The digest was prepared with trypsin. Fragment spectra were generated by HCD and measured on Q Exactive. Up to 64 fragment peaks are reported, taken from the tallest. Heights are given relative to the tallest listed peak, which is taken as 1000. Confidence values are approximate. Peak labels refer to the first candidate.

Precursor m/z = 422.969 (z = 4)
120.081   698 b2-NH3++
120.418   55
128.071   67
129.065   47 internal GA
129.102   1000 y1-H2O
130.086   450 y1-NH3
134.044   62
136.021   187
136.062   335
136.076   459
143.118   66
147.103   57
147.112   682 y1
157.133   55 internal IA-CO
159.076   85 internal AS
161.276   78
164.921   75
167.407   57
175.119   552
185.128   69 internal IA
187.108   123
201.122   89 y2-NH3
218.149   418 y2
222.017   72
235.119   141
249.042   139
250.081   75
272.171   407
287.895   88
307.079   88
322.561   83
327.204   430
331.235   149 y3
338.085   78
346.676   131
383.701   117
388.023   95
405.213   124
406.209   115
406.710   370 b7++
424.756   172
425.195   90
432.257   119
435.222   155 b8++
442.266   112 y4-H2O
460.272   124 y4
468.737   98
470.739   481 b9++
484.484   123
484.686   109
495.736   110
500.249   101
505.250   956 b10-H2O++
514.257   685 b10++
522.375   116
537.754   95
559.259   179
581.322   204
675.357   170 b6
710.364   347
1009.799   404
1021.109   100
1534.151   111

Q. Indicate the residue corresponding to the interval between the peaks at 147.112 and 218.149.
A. Subtraction gives 71.037, which matches the residue mass of alanine (A) (71.037).

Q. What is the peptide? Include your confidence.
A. VRQSGFHGASMAEIAK
Match confidence: confident, 99%
Next best: none found

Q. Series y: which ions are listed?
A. y1, y2, y3 and y4.